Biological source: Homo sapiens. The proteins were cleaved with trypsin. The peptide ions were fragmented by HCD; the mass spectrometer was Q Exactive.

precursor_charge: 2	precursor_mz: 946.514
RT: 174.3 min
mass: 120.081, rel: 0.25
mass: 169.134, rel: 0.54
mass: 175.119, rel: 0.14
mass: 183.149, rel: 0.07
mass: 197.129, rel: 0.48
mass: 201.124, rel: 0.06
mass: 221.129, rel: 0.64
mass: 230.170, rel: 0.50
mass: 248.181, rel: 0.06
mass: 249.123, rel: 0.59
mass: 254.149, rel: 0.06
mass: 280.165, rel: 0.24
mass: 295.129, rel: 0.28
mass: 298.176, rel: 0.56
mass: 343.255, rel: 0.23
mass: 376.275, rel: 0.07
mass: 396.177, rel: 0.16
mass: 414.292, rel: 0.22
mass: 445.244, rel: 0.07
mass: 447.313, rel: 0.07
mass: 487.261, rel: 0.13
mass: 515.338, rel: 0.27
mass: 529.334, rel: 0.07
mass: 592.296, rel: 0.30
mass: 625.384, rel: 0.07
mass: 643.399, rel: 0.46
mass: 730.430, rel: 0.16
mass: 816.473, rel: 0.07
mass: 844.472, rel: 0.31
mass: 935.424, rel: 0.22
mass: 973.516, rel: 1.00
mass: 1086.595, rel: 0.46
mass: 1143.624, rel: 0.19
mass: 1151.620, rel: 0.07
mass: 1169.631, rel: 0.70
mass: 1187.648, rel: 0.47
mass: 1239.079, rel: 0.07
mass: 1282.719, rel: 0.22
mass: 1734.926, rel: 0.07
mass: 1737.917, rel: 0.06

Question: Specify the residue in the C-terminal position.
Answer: E, that is, glutamate.

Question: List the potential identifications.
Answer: {"[TMT6plex]-LATQSNEITIPVTFE": 0.99}

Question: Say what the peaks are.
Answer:
120.081,F immonium
169.134,int PV-28
197.129,int PV
201.124,int VT
221.129,int TF-28
230.170,cleaved tag
249.123,int TF
280.165,int PVT-18
295.129,y2
298.176,int PVT
343.255,b1
396.177,y3
414.292,b2
445.244,int PVTF
515.338,b3
592.296,y5
625.384,b4-18
643.399,b4
730.430,b5
816.473,a6
844.472,b6
973.516,b7
1086.595,b8
1169.631,b9-18
1187.648,b9
1282.719,b10-18

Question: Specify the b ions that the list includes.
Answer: b1, b2, b3, b4, b5, b6, b7, b8 and b9.

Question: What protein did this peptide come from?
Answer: Heat shock protein beta-1 (HSPB1, P04792), residues 172 to 186.

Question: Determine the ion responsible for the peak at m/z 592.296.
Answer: Peak m/z 592.296 -> y5: the last 5 residues (PVTFE), charge 1+.